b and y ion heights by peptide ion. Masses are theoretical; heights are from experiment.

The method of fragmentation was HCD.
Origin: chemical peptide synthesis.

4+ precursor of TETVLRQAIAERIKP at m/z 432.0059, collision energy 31
	116.0706 [100.0%] y1
	231.0975 [41.9%] b2
	244.1656 [5.8%] y2
	257.1790 [2.3%] y4²⁺
	332.1452 [4.7%] b3
	357.2189 [4.7%] y6²⁺
	394.5753 [3.5%] y10³⁺
	413.7609 [2.3%] y7²⁺
	432.2700 [10.5%] y11³⁺
	449.2794 [2.3%] y8²⁺
	465.2928 [10.5%] y12³⁺
	498.9753 [33.7%] y13³⁺
	513.3508 [4.7%] y4
	541.9896 [2.3%] y14³⁺
	591.3593 [16.3%] y10²⁺
	642.3933 [14.0%] y5
	647.9013 [90.7%] y11²⁺
	697.4355 [37.2%] y12²⁺
	713.4304 [65.1%] y6
	747.9594 [5.8%] y13²⁺
	826.5145 [11.6%] y7
	897.5516 [4.7%] y8

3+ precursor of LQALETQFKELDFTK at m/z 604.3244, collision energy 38
	147.1128 [79.0%] y1
	242.1499 [100.0%] b2
	248.1605 [69.0%] y2
	313.1870 [33.0%] b3
	395.2289 [57.0%] y3
	440.7424 [3.0%] y7²⁺
	510.2558 [32.0%] y4
	514.2766 [6.0%] y8²⁺
	623.3399 [38.0%] y5
	628.8297 [33.0%] y10²⁺
	693.3510 [18.0%] y11²⁺
	749.8930 [18.0%] y12²⁺
	752.3825 [60.0%] y6
	782.4063 [3.0%] b13²⁺
	785.4116 [20.0%] y13²⁺
	880.4775 [53.0%] y7
	1027.5459 [58.0%] y8
	1155.6045 [13.0%] y9
	1256.6521 [25.0%] y10
	1385.6947 [14.0%] y11
	1498.7788 [3.0%] y12

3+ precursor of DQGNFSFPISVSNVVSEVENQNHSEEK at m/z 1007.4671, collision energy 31
	147.1128 [14.0%] y1
	244.0928 [96.0%] b2
	276.1554 [13.0%] y2
	301.1143 [27.0%] b3
	405.1980 [5.0%] y3
	415.1572 [38.0%] b4
	492.2300 [32.0%] y4
	562.2256 [47.0%] b5
	629.2889 [36.0%] y5
	649.2576 [5.0%] b6
	715.3131 [4.0%] y12²⁺
	743.3318 [34.0%] y6
	764.8474 [7.0%] y13²⁺
	871.3904 [18.0%] y7
	914.9190 [18.0%] y16²⁺
	964.4532 [6.0%] y17²⁺
	985.4333 [41.0%] y8
	1007.9692 [48.0%] y18²⁺
	1113.0377 [100.0%] y20²⁺
	1114.4760 [60.0%] y9
	1186.5719 [23.0%] y21²⁺
	1213.5443 [26.0%] y10
	1230.0879 [18.0%] y22²⁺
	1342.5869 [21.0%] y11
	1429.6190 [90.0%] y12
	1528.6874 [60.0%] y13
	1627.7559 [12.0%] y14
	1741.7987 [11.0%] y15
	1828.8308 [19.0%] y16

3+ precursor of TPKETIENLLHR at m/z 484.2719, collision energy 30
	175.1190 [43.0%] y1
	199.1077 [14.0%] b2
	213.1346 [11.6%] y3²⁺
	269.6766 [5.8%] y4²⁺
	312.1779 [57.0%] y2
	326.6981 [10.5%] y5²⁺
	327.2027 [4.7%] b3
	391.2194 [15.1%] y6²⁺
	400.2134 [5.8%] b7²⁺
	425.2619 [100.0%] y3
	456.2453 [16.3%] b4
	457.2349 [17.4%] b8²⁺
	538.3460 [37.2%] y4
	557.2930 [46.5%] b5
	626.8541 [18.6%] y10²⁺
	652.3889 [65.1%] y5
	670.3770 [27.9%] b6
	675.3804 [14.0%] y11²⁺
	781.4315 [34.9%] y6
	799.4196 [11.6%] b7
	913.4625 [32.6%] b8
	1026.5466 [5.8%] b9

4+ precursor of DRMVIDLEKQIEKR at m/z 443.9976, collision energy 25
	175.1190 [2.4%] y1
	272.1353 [4.8%] b2
	303.2139 [7.1%] y2
	348.5451 [19.0%] y8³⁺
	386.8874 [11.9%] y9³⁺
	401.2507 [9.5%] y6²⁺
	403.1758 [16.7%] b3
	424.5821 [9.5%] y10³⁺
	432.2565 [4.8%] y3
	465.7720 [19.0%] y7²⁺
	502.2442 [66.7%] b4
	522.3140 [31.0%] y8²⁺
	545.3406 [2.4%] y4
	579.8275 [100.0%] y9²⁺
	615.3283 [9.5%] b5
	636.3695 [16.7%] y10²⁺
	673.3992 [2.4%] y5
	730.3552 [14.3%] b6

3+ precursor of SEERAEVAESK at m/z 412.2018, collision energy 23
	147.1128 [8.0%] y1
	217.0819 [19.0%] b2
	217.6159 [2.0%] y4²⁺
	234.1448 [15.0%] y2
	267.1501 [1.0%] y5²⁺
	351.6563 [8.0%] b6²⁺
	363.1874 [4.0%] y3
	401.1905 [4.0%] b7²⁺
	434.2245 [18.0%] y4
	445.2405 [6.0%] y8²⁺
	502.2256 [1.0%] b4
	509.7618 [100.0%] y9²⁺
	533.2930 [13.0%] y5
	574.2831 [24.0%] y10²⁺
	702.3053 [11.0%] b6
	801.3737 [2.0%] b7
	872.4108 [1.0%] b8

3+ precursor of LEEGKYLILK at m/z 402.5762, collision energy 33
	147.1128 [100.0%] y1
	243.1339 [25.0%] b2
	260.1969 [88.0%] y2
	279.1501 [2.0%] b5²⁺
	372.1765 [2.0%] b3
	373.2809 [27.0%] y3
	389.2653 [2.0%] y6²⁺
	417.7760 [12.0%] y7²⁺
	429.1980 [2.0%] b4
	482.2973 [7.0%] y8²⁺
	486.3650 [25.0%] y4
	546.8186 [6.0%] y9²⁺
	557.2930 [4.0%] b5
	649.4283 [43.0%] y5
	720.3563 [19.0%] b6
	777.5233 [3.0%] y6
	833.4404 [13.0%] b7
	834.5447 [18.0%] y7
	946.5244 [2.0%] b8
	963.5873 [2.0%] y8

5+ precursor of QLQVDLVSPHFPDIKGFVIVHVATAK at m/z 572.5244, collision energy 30
	147.1128 [19.0%] y1
	218.1499 [8.0%] y2
	242.1499 [30.0%] b2
	313.6847 [21.0%] y6²⁺
	319.1976 [10.0%] y3
	363.2189 [12.0%] y7²⁺
	370.2085 [9.0%] b3
	390.2347 [27.0%] y4
	419.7609 [11.0%] y8²⁺
	423.9274 [17.0%] y12³⁺
	461.6221 [100.0%] y13³⁺
	469.2951 [13.0%] y9²⁺
	489.3031 [37.0%] y5
	532.3154 [13.0%] y15³⁺
	542.8293 [5.0%] y10²⁺
	571.3400 [76.0%] y11²⁺
	573.3139 [43.0%] b15³⁺
	581.3382 [11.0%] y16³⁺
	584.3038 [7.0%] b5
	626.3621 [54.0%] y6
	627.0245 [42.0%] y17³⁺
	635.3875 [28.0%] y12²⁺
	659.3754 [51.0%] y18³⁺
	688.3860 [31.0%] y19³⁺
	691.9296 [25.0%] y13²⁺
	697.3879 [12.0%] b6
	721.4089 [21.0%] y20³⁺
	725.4304 [37.0%] y7
	759.1036 [7.0%] y21³⁺
	795.4197 [4.0%] b14²⁺
	797.4459 [17.0%] y22³⁺
	797.9694 [37.0%] y15²⁺
	838.5145 [32.0%] y8
	847.4723 [4.0%] b23³⁺
	871.5036 [19.0%] y16²⁺
	937.5829 [13.0%] y9
	940.0331 [6.0%] y17²⁺
	988.5594 [8.0%] y18²⁺
	1032.0754 [2.0%] y19²⁺
	1084.6514 [4.0%] y10
	1141.6729 [14.0%] y11

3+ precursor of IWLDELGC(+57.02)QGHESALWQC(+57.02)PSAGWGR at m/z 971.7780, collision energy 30
	175.1190 [7.0%] y1
	232.1404 [13.0%] y2
	300.1707 [84.0%] b2
	365.6852 [6.0%] y7²⁺
	413.2547 [8.0%] b3
	418.2197 [3.0%] y3
	445.7005 [3.0%] y8²⁺
	475.2412 [17.0%] y4
	528.2817 [6.0%] b4
	546.2783 [8.0%] y5
	633.3104 [12.0%] y6
	657.3243 [7.0%] b5
	730.3631 [100.0%] y7
	798.8592 [2.0%] b14²⁺
	890.3937 [66.0%] y8
	1018.4523 [46.0%] y9
	1043.9521 [7.0%] y18²⁺
	1072.4629 [24.0%] y19²⁺
	1129.0049 [13.0%] y20²⁺
	1193.5262 [11.0%] y21²⁺
	1204.5316 [41.0%] y10
	1251.0397 [24.0%] y22²⁺
	1307.5817 [38.0%] y23²⁺
	1317.6157 [12.0%] y11
	1388.6528 [8.0%] y12
	1400.6213 [5.0%] y24²⁺
	1438.6420 [3.0%] b12
	1475.6848 [10.0%] y13
	1596.7111 [6.0%] b14
	1604.7274 [5.0%] y14

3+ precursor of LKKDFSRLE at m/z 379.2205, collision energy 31
	148.0604 [14.0%] y1
	242.1863 [5.0%] b2
	243.1577 [17.0%] b4²⁺
	261.1445 [4.0%] y2
	316.6920 [2.0%] b5²⁺
	326.1767 [3.0%] y5²⁺
	360.2080 [1.0%] b6²⁺
	370.2813 [2.0%] b3
	417.2456 [16.0%] y3
	438.2585 [13.0%] b7²⁺
	447.7376 [35.0%] y7²⁺
	485.3082 [4.0%] b4
	504.2776 [63.0%] y4
	511.7851 [100.0%] y8²⁺
	651.3461 [52.0%] y5
	766.3730 [79.0%] y6
	894.4680 [36.0%] y7

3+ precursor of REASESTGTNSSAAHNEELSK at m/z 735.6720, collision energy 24
	147.1128 [28.6%] y1
	234.1448 [60.7%] y2
	347.2289 [32.2%] y3
	428.7116 [50.0%] y7²⁺
	464.2302 [14.3%] y8²⁺
	476.2715 [32.2%] y4
	499.7487 [7.1%] y9²⁺
	543.2647 [21.4%] y10²⁺
	560.7469 [50.0%] b11²⁺
	573.2627 [14.3%] b5
	605.3141 [14.3%] y5
	643.8022 [25.0%] y12²⁺
	675.3000 [17.9%] b14²⁺
	719.3570 [53.6%] y6
	722.8368 [10.7%] y14²⁺
	743.8295 [35.7%] b15²⁺
	761.3424 [21.4%] b7
	800.8510 [21.4%] b16²⁺
	816.8766 [10.7%] y16²⁺
	818.3639 [10.7%] b8
	856.4159 [71.4%] y7
	865.3723 [57.1%] b17²⁺
	919.4116 [21.4%] b9
	927.4531 [46.4%] y8
	929.8936 [67.9%] b18²⁺
	986.4355 [100.0%] b19²⁺
	998.4902 [28.6%] y9
	1029.9515 [21.4%] b20²⁺
	1033.4545 [10.7%] b10
	1085.5222 [25.0%] y10
	1120.4866 [17.9%] b11
	1172.5542 [14.3%] y11
	1207.5186 [10.7%] b12
	1349.5928 [25.0%] b14

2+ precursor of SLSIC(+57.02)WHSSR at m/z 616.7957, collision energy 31
	175.1190 [14.0%] y1
	201.1234 [45.0%] b2
	262.1510 [8.0%] y2
	288.1554 [28.0%] b3
	349.1830 [30.0%] y3
	401.2395 [2.0%] b4
	416.6796 [30.0%] y6²⁺
	473.2216 [19.0%] y7²⁺
	486.2419 [40.0%] y4
	516.7376 [53.0%] y8²⁺
	561.2701 [2.0%] b5
	573.2797 [10.0%] y9²⁺
	672.3212 [53.0%] y5
	832.3519 [100.0%] y6
	884.4083 [2.0%] b7
	945.4360 [28.0%] y7
	1032.4680 [88.0%] y8